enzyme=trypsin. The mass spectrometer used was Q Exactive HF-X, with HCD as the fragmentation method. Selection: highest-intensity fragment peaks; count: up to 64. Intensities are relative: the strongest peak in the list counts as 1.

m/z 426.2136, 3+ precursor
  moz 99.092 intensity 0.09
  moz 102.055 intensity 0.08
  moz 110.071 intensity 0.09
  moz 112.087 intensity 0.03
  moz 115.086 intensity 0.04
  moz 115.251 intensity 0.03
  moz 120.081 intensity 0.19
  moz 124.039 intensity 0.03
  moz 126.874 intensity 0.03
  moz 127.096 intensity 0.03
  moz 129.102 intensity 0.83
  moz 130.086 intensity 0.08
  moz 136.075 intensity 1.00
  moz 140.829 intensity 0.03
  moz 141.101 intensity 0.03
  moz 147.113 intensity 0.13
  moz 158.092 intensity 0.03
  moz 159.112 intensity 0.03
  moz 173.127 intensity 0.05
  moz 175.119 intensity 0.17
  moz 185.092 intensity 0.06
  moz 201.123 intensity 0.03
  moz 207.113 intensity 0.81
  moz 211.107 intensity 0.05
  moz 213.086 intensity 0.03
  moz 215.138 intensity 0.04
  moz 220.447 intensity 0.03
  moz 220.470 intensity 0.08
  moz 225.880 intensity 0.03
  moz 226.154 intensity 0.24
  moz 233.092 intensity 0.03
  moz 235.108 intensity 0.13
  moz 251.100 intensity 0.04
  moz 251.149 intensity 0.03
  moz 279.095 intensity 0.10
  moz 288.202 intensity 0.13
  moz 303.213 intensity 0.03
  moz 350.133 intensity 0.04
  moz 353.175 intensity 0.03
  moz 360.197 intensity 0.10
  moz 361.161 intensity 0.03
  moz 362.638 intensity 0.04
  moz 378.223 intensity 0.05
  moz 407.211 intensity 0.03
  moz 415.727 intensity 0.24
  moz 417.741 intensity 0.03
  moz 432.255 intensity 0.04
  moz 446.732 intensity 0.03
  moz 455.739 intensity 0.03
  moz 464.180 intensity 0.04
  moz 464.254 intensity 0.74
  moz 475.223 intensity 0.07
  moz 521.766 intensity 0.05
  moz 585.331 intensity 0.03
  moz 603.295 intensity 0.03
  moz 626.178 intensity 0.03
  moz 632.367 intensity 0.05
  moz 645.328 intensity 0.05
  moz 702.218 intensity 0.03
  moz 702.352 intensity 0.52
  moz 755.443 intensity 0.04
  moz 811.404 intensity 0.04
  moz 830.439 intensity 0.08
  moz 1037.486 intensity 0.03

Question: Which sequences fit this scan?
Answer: AYDPKGGLDNAR (0.99)

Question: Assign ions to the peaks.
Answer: y1 175.119, y3 360.197, y4 475.223, y6 645.328, y7 702.352, y8 830.439, y8^2 415.727, y9^2 464.254, y10^2 521.766, y11^2 603.295, b2 235.108, b3 350.133, y1-NH3 158.092, y8-NH3^2 407.211, y9-NH3^2 455.739, a2 207.113, int(DP-CO) 185.092, int(DP) 213.086, int(PK) 226.154, int(YD-CO) 251.100, int(YD) 279.095, immonium R-NH3 112.087, immonium Y 136.075

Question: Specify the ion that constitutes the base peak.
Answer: Peak at m/z 136.075, assigned immonium Y: the immonium ion of tyrosine.

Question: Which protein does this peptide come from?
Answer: Glutamine synthetase (GLUL, P15104), residues 287 to 298.